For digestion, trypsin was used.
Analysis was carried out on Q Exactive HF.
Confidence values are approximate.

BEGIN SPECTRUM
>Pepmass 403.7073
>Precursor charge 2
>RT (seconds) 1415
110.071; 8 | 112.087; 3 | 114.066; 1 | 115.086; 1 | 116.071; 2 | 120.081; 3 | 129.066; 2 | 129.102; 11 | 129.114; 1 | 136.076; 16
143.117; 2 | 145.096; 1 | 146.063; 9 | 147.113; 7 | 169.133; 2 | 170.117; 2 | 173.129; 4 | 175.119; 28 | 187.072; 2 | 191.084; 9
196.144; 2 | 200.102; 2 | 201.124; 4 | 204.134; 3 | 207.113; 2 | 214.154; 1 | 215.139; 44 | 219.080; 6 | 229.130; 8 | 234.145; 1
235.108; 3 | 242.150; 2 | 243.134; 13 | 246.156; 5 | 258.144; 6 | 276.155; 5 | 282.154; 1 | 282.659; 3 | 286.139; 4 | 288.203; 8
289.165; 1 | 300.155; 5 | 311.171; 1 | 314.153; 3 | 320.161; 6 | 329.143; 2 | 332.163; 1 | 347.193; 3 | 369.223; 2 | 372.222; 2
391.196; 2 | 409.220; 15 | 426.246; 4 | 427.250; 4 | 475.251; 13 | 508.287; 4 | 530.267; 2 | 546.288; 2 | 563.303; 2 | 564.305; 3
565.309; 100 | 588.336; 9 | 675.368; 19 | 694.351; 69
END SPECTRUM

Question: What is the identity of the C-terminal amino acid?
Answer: K, that is, lysine.

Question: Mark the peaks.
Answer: 129.10 y1-H2O, 147.11 y1, 191.08 a2, 219.08 b2, 258.14 y2-H2O, 276.16 y2, 314.15 b3-H2O, 332.16 b3, 347.19 y3, 475.25 y5, 588.34 y6, 675.37 y7

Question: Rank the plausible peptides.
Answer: {"MSLAGAEK": "near certain"}

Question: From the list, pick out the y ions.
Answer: y1, y2, y3, y5, y6 and y7.